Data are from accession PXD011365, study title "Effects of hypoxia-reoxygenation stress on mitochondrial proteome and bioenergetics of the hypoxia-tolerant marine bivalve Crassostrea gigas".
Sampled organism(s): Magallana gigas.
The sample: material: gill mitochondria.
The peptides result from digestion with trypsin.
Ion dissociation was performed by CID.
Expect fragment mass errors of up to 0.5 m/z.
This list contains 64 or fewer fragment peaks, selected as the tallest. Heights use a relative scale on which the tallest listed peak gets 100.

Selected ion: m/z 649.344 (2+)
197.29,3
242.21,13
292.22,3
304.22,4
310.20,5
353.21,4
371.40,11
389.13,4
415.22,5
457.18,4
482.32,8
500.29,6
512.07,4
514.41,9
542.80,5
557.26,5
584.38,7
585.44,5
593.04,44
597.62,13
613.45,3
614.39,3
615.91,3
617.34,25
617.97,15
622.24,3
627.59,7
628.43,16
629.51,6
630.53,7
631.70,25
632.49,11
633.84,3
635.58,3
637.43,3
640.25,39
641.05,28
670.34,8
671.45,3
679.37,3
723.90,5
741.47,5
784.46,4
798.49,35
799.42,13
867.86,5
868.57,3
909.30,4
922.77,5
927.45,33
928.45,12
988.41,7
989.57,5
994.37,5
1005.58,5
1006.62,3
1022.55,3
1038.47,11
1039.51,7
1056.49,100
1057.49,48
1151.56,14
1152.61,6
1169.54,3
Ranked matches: {"LKEEGINGFYK": "99%"}
Modifications: none | Molecular formula: C60H92N14O18 | Monoisotopic mass: 1296.6714 Da | Share of listed intensity explained: 66% | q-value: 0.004 | Observed mass: 1296.673 Da | Stretches of unproven order: none
Ions assigned: 310.20 -> y2 | 457.18 -> y3 | 514.41 -> y4 | 628.43 -> y5 | 741.47 -> y6 | 798.49 -> y7 | 927.45 -> y8 | 1056.49 -> y9 | 593.04 -> y10++ | 242.21 -> b2 | 500.29 -> b4 | 557.26 -> b5 | 670.34 -> b6 | 784.46 -> b7 | 988.41 -> b9 | 1151.56 -> b10 | 292.22 -> y2-H2O | 1038.47 -> y9-H2O | 353.21 -> b3-H2O | 482.32 -> b4-H2O | 371.40 -> b3 or y6++ | 640.25 -> parent-H2O++ | 629.51 -> y5 iso1 | 671.45 -> b6 iso1 | 799.42 -> y7 iso1 | 928.45 -> y8 iso1 | 989.57 -> b9 iso1 | 1057.49 -> y9 iso1 | 1152.61 -> b10 iso1